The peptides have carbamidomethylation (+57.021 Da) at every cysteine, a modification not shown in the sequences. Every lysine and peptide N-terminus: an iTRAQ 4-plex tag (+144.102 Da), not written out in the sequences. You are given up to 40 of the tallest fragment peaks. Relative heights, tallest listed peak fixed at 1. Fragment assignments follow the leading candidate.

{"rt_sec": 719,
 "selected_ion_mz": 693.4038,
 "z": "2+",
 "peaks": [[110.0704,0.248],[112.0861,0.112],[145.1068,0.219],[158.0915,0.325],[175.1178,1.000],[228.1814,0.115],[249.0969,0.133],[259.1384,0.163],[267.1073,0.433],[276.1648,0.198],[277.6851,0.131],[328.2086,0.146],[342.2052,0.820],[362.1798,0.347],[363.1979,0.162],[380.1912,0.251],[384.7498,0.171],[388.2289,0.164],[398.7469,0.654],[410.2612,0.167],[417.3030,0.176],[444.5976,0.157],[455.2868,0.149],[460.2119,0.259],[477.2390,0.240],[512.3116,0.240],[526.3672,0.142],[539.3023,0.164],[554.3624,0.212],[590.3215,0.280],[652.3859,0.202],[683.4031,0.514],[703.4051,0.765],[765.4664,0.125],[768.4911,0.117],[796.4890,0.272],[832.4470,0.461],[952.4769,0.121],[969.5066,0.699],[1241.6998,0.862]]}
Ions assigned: y1 175.1178; y6 703.4051; y8 969.5066; b4^2 398.7469; b3 683.4031; y7 832.4470; int HE 267.1073; int HEL-H2O 362.1798; y1-NH3 158.0915; y5 590.3215; b4 796.4890; y4-NH3 460.2119; int HEL 380.1912; H immonium 110.0704; b6^2 512.3116; y4 477.2390; whole tag 145.1068; b2 554.3624; y2 276.1648; b1 417.3030; y2-NH3 259.1384; y3 363.1979; b5^2 455.2868; a2 526.3672; int HE-H2O 249.0969; y8-NH3 952.4769; a4 768.4911; R-NH3 immonium 112.0861
ID: KHELLNSTR (prob. 99%)
Modified residues: only the fixed ones
Calculated monoisotopic mass: 1384.8030 Da
Precursor mass error: -7.2 ppm
Intensity explained: 73%
Backbone bonds with an ion: 8 of 8
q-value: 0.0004
Source protein: General transcription factor II-I (GTF2I, P78347)
Organism: Homo sapiens
Order taken from the database: none

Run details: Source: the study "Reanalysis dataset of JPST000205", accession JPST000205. The sample was obtained from Homo sapiens. Conditions of this sample: strain: HCT116; material: cells; health: colorectal cancer; itraq mix: metastatic clone (116, 117) vs non-metastatic parent clone (114, 115). Digestion protease: trypsin. Analysis was carried out on LTQ Orbitrap Velos.